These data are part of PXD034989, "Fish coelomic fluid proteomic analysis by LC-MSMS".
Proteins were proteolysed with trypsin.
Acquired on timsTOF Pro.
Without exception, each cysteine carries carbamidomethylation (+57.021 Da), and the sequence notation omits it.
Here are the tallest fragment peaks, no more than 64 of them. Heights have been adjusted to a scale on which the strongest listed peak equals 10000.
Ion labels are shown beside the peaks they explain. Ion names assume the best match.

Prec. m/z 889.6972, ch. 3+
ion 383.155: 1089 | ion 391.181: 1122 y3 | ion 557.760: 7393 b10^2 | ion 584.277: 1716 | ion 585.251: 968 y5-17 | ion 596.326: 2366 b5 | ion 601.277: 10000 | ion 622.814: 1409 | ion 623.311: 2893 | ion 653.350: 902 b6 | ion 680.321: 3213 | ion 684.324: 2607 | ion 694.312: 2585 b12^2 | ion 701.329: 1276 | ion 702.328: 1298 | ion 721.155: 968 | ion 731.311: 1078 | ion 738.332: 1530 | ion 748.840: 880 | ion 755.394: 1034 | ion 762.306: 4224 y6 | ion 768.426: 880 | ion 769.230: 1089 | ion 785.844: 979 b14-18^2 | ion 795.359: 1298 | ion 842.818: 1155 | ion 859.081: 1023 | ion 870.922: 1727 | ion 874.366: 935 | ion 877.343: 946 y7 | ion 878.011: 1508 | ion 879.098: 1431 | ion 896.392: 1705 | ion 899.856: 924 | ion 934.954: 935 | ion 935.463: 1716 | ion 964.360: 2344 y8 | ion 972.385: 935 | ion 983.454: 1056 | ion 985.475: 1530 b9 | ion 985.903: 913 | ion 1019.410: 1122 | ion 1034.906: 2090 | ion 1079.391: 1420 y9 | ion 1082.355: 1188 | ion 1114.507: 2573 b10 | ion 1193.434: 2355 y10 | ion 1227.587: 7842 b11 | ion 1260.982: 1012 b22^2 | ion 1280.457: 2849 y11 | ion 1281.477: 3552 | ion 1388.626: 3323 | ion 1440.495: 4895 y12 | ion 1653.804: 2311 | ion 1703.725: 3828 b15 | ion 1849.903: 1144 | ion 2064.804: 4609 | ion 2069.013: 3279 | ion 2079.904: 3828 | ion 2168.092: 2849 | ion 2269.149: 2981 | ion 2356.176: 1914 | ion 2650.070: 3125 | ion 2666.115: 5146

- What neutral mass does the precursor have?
  2666.070 Da [(m/z − 1.00728) × 3].

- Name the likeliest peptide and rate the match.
  RPWGVGTCAELCSNDSDCPNDEK
Match probability: 0.99